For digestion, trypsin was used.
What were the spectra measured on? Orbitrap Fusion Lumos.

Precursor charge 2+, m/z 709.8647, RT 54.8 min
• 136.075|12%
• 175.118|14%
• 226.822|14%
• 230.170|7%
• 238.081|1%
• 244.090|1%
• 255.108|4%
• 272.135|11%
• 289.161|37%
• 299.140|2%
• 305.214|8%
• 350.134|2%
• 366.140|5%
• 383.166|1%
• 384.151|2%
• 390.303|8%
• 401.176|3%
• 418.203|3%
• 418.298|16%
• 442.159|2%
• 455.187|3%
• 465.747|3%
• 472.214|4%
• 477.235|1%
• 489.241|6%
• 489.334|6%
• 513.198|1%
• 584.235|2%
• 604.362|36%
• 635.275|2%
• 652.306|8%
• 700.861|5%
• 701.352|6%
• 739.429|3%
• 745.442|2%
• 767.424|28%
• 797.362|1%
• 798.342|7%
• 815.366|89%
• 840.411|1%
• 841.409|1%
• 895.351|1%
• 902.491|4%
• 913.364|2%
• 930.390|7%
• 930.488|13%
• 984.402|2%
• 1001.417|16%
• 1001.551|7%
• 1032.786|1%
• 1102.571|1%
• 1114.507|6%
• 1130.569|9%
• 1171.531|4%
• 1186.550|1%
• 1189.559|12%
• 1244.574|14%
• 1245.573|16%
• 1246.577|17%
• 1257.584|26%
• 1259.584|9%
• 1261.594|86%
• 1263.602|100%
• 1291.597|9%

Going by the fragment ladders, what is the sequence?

The neutral mass of the precursor (m/z 709.8647, 2+) is 1417.715 Da.

The y-ion series, read from the C-terminus, with a start of 19.018 (water plus a proton):
y1 175.118: +156.100 = R
y2 289.161: +114.043 = N
y3 418.203: +129.042 = E
y4 489.241: +71.038 = A
y5 652.306: +163.065 = Y
y6 815.366: +163.060 = Y
y7 930.390: +115.024 = D
Last y ion to whole peptide (MH+): 488.33 = maybe A + L/I, after taking off the terminal +304.21; order not shown

Series: b; read from: N-terminus; start: a proton (1.007):
b1 418.298: +417.291 = L/I with the terminal +304.21
b2 489.334: +71.036 = A
b3 604.362: +115.028 = D
b4 767.424: +163.062 = Y
b5 930.488: +163.064 = Y
b7 1130.569: +200.081 = maybe A + E, or C + P; order not shown
Mass difference, last b ion to MH+ minus H2O: 270.14 = maybe N + R; order not shown

The peptide [+304.2071]-LADYYAENR is the match, with a theoretical mass of 1417.716 Da. The ladders do not distinguish L from I.

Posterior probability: 99%
Peak assignments: immonium Y = 136.075 | y1+ = 175.118 | int. EN = 244.090 | y2-NH3+ = 272.135 | y2+ = 289.161 | whole tag = 305.214 | int. ADY = 350.134 | a1+ = 390.303 | y3-NH3+ = 401.176 | y3+ = 418.203 | b1+ = 418.298 | int. DYY = 442.159 | y4-NH3+ = 472.214 | y4+ = 489.241 | b2+ = 489.334 | int. ADYY = 513.198 | b3+ = 604.362 | y5-NH3+ = 635.275 | y5+ = 652.306 | prec-H2O++ = 700.861 | prec-NH3++ = 701.352 | a4+ = 739.429 | b4+ = 767.424 | y6-H2O+ = 797.362 | y6-NH3+ = 798.342 | y6+ = 815.366 | a5+ = 902.491 | y7-NH3+ = 913.364 | y7+ = 930.390 | b5+ = 930.488 | y8-NH3+ = 984.402 | a7+ = 1102.571 | b7+ = 1130.569